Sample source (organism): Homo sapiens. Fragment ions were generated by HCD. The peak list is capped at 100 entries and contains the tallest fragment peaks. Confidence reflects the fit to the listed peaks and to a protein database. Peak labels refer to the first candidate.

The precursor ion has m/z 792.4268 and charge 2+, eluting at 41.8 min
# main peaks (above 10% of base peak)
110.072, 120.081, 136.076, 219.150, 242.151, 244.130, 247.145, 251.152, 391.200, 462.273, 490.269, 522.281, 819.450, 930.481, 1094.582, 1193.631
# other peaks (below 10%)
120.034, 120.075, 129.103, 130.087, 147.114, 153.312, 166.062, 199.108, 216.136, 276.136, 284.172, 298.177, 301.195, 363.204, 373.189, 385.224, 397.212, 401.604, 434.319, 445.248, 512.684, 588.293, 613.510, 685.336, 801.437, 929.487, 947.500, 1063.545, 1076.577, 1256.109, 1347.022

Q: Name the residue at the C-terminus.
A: Lysine, written K.

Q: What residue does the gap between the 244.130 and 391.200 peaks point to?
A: The residue matching the gap of 147.070 is phenylalanine (F), residue mass 147.068.

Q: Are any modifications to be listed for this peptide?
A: No, none to report.

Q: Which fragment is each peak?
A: {"Imm-H": 110.072, "Imm-F": 120.081, "y1-H2O+": 129.103, "y1-NH3+": 130.087, "y1+": 147.114, "a3+": 216.136, "internal VF-CO": 219.150, "b3+": 244.130, "internal VF": 247.145, "internal LH": 251.152, "internal FQ": 276.136, "y2+": 284.172, "internal PSL": 298.177, "a4+": 363.204, "b4-H2O+": 373.189, "y3+": 385.224, "b4+": 391.200, "a5+": 462.273, "b5+": 490.269, "y4+": 522.281, "y7-H2O+": 801.437, "y7+": 819.450, "y8-H2O+": 929.487, "y8-NH3+": 930.481, "y8+": 947.500, "y9-H2O+": 1076.577, "y9+": 1094.582, "y10+": 1193.631}

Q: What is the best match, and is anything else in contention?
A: SGVFVFQPSLHTHK
ID confidence: near certain

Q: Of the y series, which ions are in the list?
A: y1, y2, y3, y4, y7, y8, y9 and y10.